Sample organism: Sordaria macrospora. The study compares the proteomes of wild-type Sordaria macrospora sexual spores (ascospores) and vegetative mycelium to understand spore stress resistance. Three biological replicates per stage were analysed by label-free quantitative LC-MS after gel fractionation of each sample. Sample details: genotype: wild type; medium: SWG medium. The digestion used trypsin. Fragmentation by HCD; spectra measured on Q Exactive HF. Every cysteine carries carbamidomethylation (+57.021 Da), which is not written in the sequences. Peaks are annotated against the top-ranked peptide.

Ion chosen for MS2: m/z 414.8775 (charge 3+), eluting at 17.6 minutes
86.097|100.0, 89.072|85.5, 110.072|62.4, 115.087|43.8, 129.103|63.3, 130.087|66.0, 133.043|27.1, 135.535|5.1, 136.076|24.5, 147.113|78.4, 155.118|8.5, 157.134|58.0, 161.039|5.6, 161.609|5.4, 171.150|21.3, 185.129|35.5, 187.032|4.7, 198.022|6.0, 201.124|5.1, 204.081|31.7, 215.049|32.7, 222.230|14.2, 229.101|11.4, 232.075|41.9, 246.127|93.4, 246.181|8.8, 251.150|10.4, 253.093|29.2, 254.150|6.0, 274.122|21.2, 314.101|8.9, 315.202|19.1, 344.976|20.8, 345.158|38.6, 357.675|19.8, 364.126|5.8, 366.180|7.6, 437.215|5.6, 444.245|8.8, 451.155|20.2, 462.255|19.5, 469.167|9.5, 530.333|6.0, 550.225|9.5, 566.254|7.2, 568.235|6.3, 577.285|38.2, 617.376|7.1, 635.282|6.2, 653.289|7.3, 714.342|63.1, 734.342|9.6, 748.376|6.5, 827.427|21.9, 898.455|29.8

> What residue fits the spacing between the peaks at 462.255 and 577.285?
Spacing 115.030 -> aspartate (D), residue mass 115.027.

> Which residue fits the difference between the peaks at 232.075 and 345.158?
A residue mass of 113.084, that of leucine or isoleucine (L/I), matches the observed gap of 113.083.

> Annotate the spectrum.
147.113 -> y1; 246.181 -> y2; 462.255 -> y4; 577.285 -> y5; 714.342 -> y6; 357.675 -> y6++; 827.427 -> y7; 898.455 -> y8; 232.075 -> b2; 345.158 -> b3; 129.103 -> y1-H2O; 130.087 -> y1-NH3; 315.202 -> y3-H2O; 444.245 -> y4-H2O; 204.081 -> a2; 157.134 -> int. LA-CO; 185.129 -> int. LA; 246.127 -> int. CL-CO; 251.150 -> int. LH; 253.093 -> int. HD; 274.122 -> int. CL; 366.180 -> int. LHD; 437.215 -> int. ALHD; 469.167 -> int. HDES; 86.097 -> immonium L/I; 110.072 -> immonium H; 133.043 -> immonium C(cam)

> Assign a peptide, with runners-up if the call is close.
  ACLALHDESVK | 0.99

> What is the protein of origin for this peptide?
PCI domain-containing protein (SMACR_03664, A0A8S9A1V5), residues 497 to 507.